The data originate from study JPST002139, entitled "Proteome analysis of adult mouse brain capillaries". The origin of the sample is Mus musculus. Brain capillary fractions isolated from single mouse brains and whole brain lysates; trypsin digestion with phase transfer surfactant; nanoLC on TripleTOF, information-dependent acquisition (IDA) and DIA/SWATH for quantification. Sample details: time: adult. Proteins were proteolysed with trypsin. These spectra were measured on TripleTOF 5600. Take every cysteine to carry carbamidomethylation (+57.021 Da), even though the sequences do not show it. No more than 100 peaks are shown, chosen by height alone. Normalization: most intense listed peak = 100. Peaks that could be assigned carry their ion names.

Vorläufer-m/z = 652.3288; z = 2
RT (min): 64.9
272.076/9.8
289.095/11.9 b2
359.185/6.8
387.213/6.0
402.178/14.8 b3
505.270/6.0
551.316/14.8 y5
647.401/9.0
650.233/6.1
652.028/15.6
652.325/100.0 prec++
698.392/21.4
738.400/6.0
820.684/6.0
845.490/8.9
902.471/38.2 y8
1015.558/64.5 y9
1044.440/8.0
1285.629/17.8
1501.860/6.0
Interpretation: CQLGFFGFSIK (good)
PTMs: only the fixed ones | Error: -0.0 ppm | Cleavages seen: 3 of 10 | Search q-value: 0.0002 | Protein: Laminin subunit gamma-3 (Lamc3, Q9R0B6) | Protein positions: 961-971 | Neutral mass: 1302.643 Da | Order not shown by the fragments: C1-Q2, G4-F6, G7-K11